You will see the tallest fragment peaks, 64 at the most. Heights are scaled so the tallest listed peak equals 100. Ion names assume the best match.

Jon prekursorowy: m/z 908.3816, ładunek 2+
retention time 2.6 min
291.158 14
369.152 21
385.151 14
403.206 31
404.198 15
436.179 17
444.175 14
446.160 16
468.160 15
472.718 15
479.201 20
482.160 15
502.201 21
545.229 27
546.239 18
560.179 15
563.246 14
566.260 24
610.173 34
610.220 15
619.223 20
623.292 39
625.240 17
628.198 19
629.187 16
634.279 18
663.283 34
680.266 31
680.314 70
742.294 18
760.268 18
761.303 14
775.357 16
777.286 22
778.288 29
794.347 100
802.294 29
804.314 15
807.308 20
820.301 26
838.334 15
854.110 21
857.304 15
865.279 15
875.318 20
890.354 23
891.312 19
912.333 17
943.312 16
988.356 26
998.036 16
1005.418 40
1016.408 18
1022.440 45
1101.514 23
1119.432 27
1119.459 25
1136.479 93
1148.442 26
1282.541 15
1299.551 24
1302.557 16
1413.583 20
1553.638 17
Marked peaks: {"403.206": "y4", "566.260": "y5 +Y", "623.292": "y6 +G", "680.314": "y7 +G", "794.347": "y8 +N", "1022.440": "y10 +NN", "1136.479": "y11 +N", "1299.551": "y12 +Y", "1413.583": "y13 +N", "680.266": "b6", "663.283": "y7-NH3", "1005.418": "y10-NH3", "1119.459": "y11-NH3", "1282.541": "y12-NH3", "742.294": "y14-NH3++", "385.151": "b4-H2O", "777.286": "b7-NH3", "890.354": "b8-H2O", "891.312": "b8-NH3"}
Match: NNSSNYNNNNGGYNGGR, probability 99%
Formula: C70H102N28O30
Cleavages seen: 9 of 16
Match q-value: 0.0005
Protein: ATP-dependent RNA helicase DED1 (DED1, P06634)
Measured neutral mass: 1814.749 Da

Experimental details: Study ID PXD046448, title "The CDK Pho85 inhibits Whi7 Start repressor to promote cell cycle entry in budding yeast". Organism of origin: Saccharomyces cerevisiae. Recorded for this sample: genotype: wild type; method: TiO2 phospho enrichment, timsTOF Flex ddaPASEF. Protease for the digest: trypsin.